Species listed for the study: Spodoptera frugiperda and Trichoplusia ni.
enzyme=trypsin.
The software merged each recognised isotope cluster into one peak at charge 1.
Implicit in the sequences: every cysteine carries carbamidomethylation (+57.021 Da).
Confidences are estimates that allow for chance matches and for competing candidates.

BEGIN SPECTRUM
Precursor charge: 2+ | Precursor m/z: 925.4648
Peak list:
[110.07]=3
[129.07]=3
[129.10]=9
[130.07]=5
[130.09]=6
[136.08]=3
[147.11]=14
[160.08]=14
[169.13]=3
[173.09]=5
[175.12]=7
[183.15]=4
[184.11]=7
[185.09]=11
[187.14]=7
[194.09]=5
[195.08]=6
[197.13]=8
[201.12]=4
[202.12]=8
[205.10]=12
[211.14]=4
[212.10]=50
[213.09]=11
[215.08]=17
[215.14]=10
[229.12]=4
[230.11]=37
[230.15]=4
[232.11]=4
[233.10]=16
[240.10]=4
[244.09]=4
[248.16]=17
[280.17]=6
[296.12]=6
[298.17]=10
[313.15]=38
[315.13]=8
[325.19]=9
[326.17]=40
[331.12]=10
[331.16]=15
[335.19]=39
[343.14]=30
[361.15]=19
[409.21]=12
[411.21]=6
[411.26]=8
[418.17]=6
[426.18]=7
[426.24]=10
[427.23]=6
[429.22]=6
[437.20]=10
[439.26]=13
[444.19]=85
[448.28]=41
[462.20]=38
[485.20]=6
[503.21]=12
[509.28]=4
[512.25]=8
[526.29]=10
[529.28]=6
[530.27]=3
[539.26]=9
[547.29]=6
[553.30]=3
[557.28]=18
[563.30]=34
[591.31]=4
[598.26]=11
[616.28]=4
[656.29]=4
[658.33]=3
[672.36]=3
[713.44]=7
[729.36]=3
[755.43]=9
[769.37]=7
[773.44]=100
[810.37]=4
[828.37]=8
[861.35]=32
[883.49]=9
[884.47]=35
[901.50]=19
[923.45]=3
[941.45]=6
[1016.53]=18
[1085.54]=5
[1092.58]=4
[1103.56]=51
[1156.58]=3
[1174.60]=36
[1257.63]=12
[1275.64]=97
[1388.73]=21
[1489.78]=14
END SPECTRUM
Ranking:
1) MTQTITASDQPLDLSTK, secure, 99%
PTMs: none | Theoretical neutral mass: 1848.9139 Da | Precursor mass error: +0.6 ppm | Explained intensity: 76% | Cleavages seen: 14 of 16 | Measured neutral mass: 1848.915 Da | Order not fixed by the main ion series: M1-T2, P11-L12
Assigned peaks: {"129.10": "y1-H2O", "130.09": "y1-NH3", "147.11": "y1", "173.09": "int(TA)", "183.15": "int(PL-CO)", "187.14": "int(TI-CO)", "197.13": "int(TI-H2O)", "201.12": "int(LS)", "202.12": "int(TQ-CO)", "205.10": "a2", "211.14": "int(PL)", "212.10": "int(TQ-H2O)", "215.08": "b2-H2O", "215.14": "int(TI)", "229.12": "int(LD)", "230.11": "int(TQ)", "230.15": "y2-H2O", "233.10": "b2", "244.09": "int(DQ)", "248.16": "y2", "313.15": "int(TQT-H2O)", "326.17": "int(PLD)", "331.12": "int(SDQ)", "331.16": "int(TQT)", "335.19": "y3", "343.14": "b3-H2O", "361.15": "b3", "439.26": "int(PLDL)", "444.19": "b4-H2O", "448.28": "y4", "462.20": "b4", "526.29": "int(PLDLS)", "557.28": "b5-H2O", "563.30": "y5", "658.33": "b6-H2O", "729.36": "b7-H2O", "755.43": "y7-H2O", "773.44": "y7", "883.49": "y8-H2O", "884.47": "y8-NH3", "901.50": "y8", "1016.53": "y9", "1085.54": "y10-H2O", "1103.56": "y10", "1156.58": "y11-H2O", "1174.60": "y11", "1257.63": "y12-H2O", "1275.64": "y12", "1388.73": "y13", "1489.78": "y14"}